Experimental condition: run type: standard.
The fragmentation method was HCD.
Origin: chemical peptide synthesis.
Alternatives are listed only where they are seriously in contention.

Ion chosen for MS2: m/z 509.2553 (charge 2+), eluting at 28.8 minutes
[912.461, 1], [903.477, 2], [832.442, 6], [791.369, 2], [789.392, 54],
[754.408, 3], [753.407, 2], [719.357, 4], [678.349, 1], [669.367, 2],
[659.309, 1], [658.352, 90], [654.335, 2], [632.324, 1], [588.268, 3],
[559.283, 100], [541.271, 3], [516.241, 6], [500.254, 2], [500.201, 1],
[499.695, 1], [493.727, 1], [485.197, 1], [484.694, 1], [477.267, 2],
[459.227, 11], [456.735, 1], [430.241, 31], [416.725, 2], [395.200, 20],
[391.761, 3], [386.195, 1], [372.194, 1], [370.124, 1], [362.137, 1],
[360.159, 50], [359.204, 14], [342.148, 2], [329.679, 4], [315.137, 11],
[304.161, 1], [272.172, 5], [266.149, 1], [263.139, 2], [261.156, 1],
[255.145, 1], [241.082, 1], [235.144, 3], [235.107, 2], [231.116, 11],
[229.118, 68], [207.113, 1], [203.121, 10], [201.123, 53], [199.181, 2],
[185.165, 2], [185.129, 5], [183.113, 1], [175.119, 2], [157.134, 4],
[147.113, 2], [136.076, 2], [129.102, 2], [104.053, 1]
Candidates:
1. DLMVEASPR, 99%
Chemical formula: C42H72N12O15S; Theoretical neutral mass: 1016.4961 Da; Precursor mass error: -0.0 ppm; Explained intensity: 85%; Backbone bonds with an ion: 7 of 8; Stretches of unproven order: D1-L2
Identified fragments: 175.119 (y1 +R), 272.172 (y2 +P), 359.204 (y3 +S), 430.241 (y4 +A), 559.283 (y5 +E), 658.352 (y6 +V), 329.679 (y6^2+), 789.392 (y7 +M), 395.200 (y7^2+), 229.118 (b2 +DL), 360.159 (b3 +M), 459.227 (b4 +V), 588.268 (b5 +E), 659.309 (b6 +A), 255.145 (y2-NH3), 207.113 (y4-NH3^2+), 541.271 (y5-H2O), 386.195 (y7-H2O^2+), 342.148 (b3-H2O), 201.123 (a2), 500.254 (p-H2O^2+), 203.121 (int(MV-CO)), 231.116 (int(MV)), 104.053 (Imm-M)